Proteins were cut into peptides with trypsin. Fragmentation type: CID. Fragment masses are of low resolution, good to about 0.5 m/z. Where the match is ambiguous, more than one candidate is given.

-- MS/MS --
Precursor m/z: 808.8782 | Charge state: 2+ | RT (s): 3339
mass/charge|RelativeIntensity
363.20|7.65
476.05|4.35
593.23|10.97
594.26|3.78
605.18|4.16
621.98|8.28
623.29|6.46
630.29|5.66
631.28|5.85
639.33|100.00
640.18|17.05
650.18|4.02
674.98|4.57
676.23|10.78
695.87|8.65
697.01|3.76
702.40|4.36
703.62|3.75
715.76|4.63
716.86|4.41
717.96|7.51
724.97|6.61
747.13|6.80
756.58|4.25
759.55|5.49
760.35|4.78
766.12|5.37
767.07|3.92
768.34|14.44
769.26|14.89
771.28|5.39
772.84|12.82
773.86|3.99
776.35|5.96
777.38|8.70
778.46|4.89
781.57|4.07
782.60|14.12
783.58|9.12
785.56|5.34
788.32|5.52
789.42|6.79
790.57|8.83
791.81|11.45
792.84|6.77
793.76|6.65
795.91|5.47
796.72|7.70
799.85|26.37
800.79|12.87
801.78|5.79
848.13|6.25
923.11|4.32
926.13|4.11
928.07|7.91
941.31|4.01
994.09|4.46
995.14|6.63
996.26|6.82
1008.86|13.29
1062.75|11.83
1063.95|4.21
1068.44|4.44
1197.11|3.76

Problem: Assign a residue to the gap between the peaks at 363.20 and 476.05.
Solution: The distance between the peaks is 112.85, which fits the residue mass of leucine or isoleucine (L/I), 113.08.

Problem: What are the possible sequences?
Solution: [-17.0265]-QDLPNAM[+15.9949]TAAEITDK [99%]

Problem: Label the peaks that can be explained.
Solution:
363.20	y3
476.05	y4
621.98	b6
639.33	y12^2
676.23	y6
695.87	y13^2
769.26	b7
799.85	p-H2O^2
941.31	b9

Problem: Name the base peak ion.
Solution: The ion at m/z 639.33 is y12^2, corresponding to the last 12 residues (PNAMTAAEITDK), charge 2+.

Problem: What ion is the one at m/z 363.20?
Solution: The peak at m/z 363.20 is assigned to y3, which represents the last 3 residues (TDK), charge 1+.

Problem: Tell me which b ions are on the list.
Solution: b6, b7 and b9.